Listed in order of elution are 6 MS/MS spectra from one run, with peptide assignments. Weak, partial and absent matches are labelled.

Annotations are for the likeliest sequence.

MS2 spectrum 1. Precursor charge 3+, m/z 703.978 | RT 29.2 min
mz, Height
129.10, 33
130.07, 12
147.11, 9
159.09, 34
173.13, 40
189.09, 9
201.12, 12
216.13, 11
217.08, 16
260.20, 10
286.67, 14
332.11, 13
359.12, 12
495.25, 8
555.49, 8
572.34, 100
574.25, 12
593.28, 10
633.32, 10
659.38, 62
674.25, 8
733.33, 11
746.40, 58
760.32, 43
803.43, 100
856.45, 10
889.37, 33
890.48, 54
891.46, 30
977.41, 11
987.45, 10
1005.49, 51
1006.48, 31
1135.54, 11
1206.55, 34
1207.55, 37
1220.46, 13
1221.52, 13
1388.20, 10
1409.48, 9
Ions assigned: y1 at 147.11; y2 at 260.20; y6 at 572.34; y6^2+ at 286.67; y7 at 659.38; y8 at 746.40; y9 at 803.43; y11 at 1005.49; b2 at 216.13; b5 at 574.25; b6 at 760.32; b7 at 889.37; b10 at 1220.46; y1-H2O at 129.10; b12-NH3^2+ at 674.25; SL-CO internal at 173.13; ES-CO internal at 189.09; SL internal at 201.12; ES internal at 217.08; SED internal at 332.11; N[+0.9840]DQ internal at 359.12; Imm-W at 159.09
Assignment: SKN[+0.9840]DQWESEDSGSSPAGSLK
How sure: 0.65
Alternatives: SKNDQ[+0.9840]WESEDSGSSPAGSLK (prob. 0.35)
Same sequence; the site is what is uncertain.

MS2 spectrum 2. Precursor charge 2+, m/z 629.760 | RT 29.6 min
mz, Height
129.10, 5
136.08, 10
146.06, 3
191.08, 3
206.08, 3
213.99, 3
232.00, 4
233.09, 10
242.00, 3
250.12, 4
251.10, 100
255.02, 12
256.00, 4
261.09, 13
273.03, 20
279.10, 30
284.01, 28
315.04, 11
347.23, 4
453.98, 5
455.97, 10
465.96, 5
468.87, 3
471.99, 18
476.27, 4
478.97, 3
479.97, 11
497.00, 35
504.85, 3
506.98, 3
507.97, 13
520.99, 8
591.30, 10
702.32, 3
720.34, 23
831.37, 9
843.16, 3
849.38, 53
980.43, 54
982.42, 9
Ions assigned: y3 at 347.23; y4 at 476.27; y5 at 591.30; y6 at 720.34; y7 at 849.38; y8 at 980.43; b2 at 279.10; y1-H2O at 129.10; y6-H2O at 702.32; y7-H2O at 831.37; b2-H2O at 261.09; a2 at 251.10; Imm-Y at 136.08
Assignment: N[+0.9840]YMEEDESLK
How sure: 0.99
Calculated mass: 1257.5071 Da

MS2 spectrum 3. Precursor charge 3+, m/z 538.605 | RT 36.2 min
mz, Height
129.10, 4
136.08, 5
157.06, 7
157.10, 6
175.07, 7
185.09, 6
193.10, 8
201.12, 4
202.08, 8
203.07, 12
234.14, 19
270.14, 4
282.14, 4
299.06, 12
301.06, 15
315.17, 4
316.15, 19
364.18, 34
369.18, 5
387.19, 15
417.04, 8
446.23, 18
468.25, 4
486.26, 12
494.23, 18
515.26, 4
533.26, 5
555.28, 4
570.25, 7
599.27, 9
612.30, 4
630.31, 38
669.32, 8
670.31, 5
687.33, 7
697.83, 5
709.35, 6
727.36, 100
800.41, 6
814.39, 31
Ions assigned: y2 at 234.14; y4 at 446.23; y5 at 533.26; y6 at 630.31; y7 at 727.36; y7^2+ at 364.18; y8 at 814.39; b2 at 203.07; b3 at 316.15; b4 at 387.19; b5 at 486.26; b7 at 687.33; b8 at 800.41; y1-H2O at 129.10; y6-H2O at 612.30; y7-H2O at 709.35; b4-H2O at 369.18; b5-H2O at 468.25; b6-H2O at 555.28; b7-H2O at 669.32; a2 at 175.07; SP-CO internal at 157.10; SP internal at 185.09; IS internal at 201.12; SN internal at 202.08; SPP internal at 282.14; SNI internal at 315.17; PPSPD internal at 494.23
Assignment: SDLAVSNISPPSPDSK
How sure: 0.99
Calculated mass: 1612.7944 Da

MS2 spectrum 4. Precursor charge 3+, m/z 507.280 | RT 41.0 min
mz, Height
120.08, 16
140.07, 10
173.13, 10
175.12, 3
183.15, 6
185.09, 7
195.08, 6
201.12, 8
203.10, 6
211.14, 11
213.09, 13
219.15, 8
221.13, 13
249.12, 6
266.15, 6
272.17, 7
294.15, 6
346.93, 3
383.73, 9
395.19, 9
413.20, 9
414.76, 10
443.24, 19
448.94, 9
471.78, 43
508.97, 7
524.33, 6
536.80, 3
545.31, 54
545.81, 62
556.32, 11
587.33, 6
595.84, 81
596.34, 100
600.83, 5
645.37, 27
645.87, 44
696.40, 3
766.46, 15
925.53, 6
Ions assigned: y1 at 175.12; y2 at 272.17; y7^2+ at 414.76; y8^2+ at 471.78; y9^2+ at 545.31; y10^2+ at 595.84; y11^2+ at 645.37; y4-NH3 at 524.33; y8-NH3 at 925.53; y9-NH3^2+ at 536.80; y10-NH3^2+ at 587.33; b2-H2O at 213.09; b4-H2O at 413.20; a2 at 203.10; TV-CO internal at 173.13; TV internal at 201.12; TF-CO internal at 221.13; TF internal at 249.12; Imm-F at 120.08; y9^2+ iso1 at 545.81; y10^2+ iso1 at 596.34
Assignment: ETVTFNSSLLRPR
How sure: 0.99
Calculated mass: 1518.8154 Da

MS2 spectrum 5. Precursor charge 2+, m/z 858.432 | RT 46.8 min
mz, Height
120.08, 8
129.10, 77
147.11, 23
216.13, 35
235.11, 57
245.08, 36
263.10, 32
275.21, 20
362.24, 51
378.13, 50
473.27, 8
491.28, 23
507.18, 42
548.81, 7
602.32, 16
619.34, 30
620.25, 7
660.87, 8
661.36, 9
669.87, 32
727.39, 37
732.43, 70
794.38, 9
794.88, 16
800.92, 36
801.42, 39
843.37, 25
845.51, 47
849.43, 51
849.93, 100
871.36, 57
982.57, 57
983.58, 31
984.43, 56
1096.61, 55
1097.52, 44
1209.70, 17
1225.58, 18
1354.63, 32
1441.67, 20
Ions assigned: y1 at 147.11; y2 at 275.21; y3 at 362.24; y4 at 491.28; y5 at 619.34; y6 at 732.43; y7 at 845.51; y8 at 982.57; y9 at 1096.61; y9^2+ at 548.81; y10 at 1209.70; y11^2+ at 669.87; y12^2+ at 727.39; y13^2+ at 800.92; b2 at 263.10; b3 at 378.13; b4 at 507.18; b5 at 620.25; b7 at 871.36; b8 at 984.43; b9 at 1097.52; b10 at 1225.58; b11 at 1354.63; b12 at 1441.67; y1-H2O at 129.10; y4-H2O at 473.27; y5-NH3 at 602.32; y11-H2O^2+ at 660.87; y11-NH3^2+ at 661.36; a2 at 235.11; a7 at 843.37; p-H2O^2+ at 849.43; p-NH3^2+ at 849.93; SK internal at 216.13; DE internal at 245.08; Imm-F at 120.08; y13^2+ iso1 at 801.42
Assignment: DFDELNHILQESKK
How sure: 0.99
Calculated mass: 1714.8526 Da

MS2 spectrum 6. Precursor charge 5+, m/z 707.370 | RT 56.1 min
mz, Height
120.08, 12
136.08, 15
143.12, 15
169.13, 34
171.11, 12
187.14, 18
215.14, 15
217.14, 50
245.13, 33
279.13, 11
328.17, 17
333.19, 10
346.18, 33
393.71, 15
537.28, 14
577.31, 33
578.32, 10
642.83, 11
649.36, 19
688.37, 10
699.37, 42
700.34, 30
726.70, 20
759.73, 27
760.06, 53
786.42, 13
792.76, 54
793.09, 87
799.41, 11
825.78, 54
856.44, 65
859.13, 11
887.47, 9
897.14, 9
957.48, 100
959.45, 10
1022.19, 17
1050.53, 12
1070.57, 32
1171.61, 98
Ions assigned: y5 at 578.32; y6 at 649.36; y7 at 786.42; y7^2+ at 393.71; y8 at 887.47; y9 at 1050.53; y18^3+ at 688.37; y19^3+ at 726.70; y20^3+ at 759.73; y21^3+ at 792.76; y22^3+ at 825.78; b2 at 171.11; b9 at 959.45; a2 at 143.12; Imm-Y at 136.08; y20^3+ iso1 at 760.06; y21^3+ iso1 at 793.09
Assignment: GLLSVEDMNVVVVDWNRGATTLIYTHASSKTR
How sure: 0.90
Calculated mass: 3531.8144 Da

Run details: Sample source (organism): Homo sapiens. Protease: trypsin. Precursors were fragmented using HCD.